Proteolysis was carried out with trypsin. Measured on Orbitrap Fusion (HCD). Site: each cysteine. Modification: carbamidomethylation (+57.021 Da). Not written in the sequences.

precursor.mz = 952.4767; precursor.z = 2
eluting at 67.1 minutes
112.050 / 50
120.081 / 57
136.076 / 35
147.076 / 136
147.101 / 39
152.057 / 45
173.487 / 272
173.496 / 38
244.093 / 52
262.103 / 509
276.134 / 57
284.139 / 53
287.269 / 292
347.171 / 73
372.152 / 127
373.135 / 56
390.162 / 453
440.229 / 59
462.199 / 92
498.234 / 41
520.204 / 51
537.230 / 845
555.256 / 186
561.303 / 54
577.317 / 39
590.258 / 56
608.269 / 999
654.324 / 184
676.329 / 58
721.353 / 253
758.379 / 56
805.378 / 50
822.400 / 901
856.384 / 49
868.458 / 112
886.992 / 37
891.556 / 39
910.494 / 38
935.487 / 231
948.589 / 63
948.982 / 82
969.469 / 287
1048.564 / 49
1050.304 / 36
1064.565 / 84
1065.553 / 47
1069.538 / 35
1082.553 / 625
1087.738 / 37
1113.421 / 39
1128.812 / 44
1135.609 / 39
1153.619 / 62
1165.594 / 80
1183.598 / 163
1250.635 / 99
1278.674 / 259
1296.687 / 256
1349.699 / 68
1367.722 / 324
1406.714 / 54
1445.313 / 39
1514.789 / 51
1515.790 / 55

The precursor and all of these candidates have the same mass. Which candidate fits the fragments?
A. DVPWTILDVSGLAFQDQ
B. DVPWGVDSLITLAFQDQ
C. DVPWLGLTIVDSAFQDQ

Candidate B, DVPWGVDSLITLAFQDQ. Matching the b and y ions to the spectrum gives 12 for A, 23 for B and 10 for C.

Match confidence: secure
Peak labels: 608.269 -> y5+ | 822.400 -> y7+ | 537.230 -> y4+ | 1082.553 -> b10+ | 262.103 -> y2+ | 390.162 -> y3+ | 1367.722 -> b13+ | 969.469 -> b9+ | 1278.674 -> b12-H2O+ | 1296.687 -> b12+ | 721.353 -> y6+ | 935.487 -> y8+ | 555.256 -> b5+ | 654.324 -> b6+ | 1183.598 -> b11+ | 147.076 -> y1+ | 372.152 -> y3-H2O+ | 1250.635 -> y11+ | 462.199 -> internal-AFQD | 1165.594 -> b11-H2O+ | 347.171 -> internal-AFQ | 1349.699 -> y12+ | 440.229 -> internal-VPWG | 276.134 -> internal-FQ | 120.081 -> imm F | 590.258 -> y5-H2O+ | 373.135 -> y3-NH3+ | 1515.790 -> b14+ isotope | 1406.714 -> y13+ | 284.139 -> internal-PW | 244.093 -> y2-H2O+ | 1514.789 -> b14+ | 520.204 -> y4-NH3+ | 805.378 -> y7-NH3+ | 856.384 -> b8+ | 1048.564 -> y9+ | 498.234 -> b4+ | 1135.609 -> y10+